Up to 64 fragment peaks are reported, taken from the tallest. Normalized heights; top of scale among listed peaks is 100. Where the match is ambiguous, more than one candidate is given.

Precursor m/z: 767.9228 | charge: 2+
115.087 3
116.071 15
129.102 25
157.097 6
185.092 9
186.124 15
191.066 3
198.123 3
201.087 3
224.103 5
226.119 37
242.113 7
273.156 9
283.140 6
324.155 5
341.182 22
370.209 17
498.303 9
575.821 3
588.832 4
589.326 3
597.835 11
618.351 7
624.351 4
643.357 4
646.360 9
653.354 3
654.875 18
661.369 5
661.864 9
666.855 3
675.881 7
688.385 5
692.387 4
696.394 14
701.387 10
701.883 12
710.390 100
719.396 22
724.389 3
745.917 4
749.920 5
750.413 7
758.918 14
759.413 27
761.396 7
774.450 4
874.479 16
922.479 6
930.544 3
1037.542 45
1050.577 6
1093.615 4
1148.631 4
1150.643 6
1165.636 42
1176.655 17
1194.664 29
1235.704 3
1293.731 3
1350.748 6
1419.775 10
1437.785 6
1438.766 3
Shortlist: {"PSGKKYLRYTPQP": "confident, 99%"}
Calculated mass: 1533.8304 Da; Precursor error: +0.4 ppm; Backbone bonds with an ion: 12 of 12; Protein: Peroxiredoxin-6 (PRDX6, P30041); Location: 212-224
Marked peaks:
mz,ion
116.071,y1
341.182,y3
761.396,y6
874.479,y7
1037.542,y8
1165.636,y9
1293.731,y10
1350.748,y11
675.881,y11++
1437.785,y12
719.396,y12++
185.092,b2
242.113,b3
370.209,b4
498.303,b5
661.369,b6
774.450,b7
930.544,b8
1093.615,b9
1194.664,b10
597.835,b10++
646.360,b11++
1419.775,b12
710.390,b12++
226.119,y2-H2O
324.155,y3-NH3
224.103,b3-H2O
643.357,b6-H2O
1176.655,b10-H2O
588.832,b10-H2O++
589.326,b10-NH3++
701.387,b12-H2O++
701.883,b12-NH3++
157.097,a2
758.918,precursor-H2O++
759.413,precursor-NH3++
186.124,int. GK
273.156,int. SGK

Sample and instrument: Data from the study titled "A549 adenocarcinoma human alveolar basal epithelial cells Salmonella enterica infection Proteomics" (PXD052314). The study's record names Escherichia coli and Homo sapiens. Experimental condition: strain: A549; material: cells. Was there a digestion step? No, the peptides were measured without protease treatment. The fragmentation method was HCD, and the measurements were made on Orbitrap Exploris 480.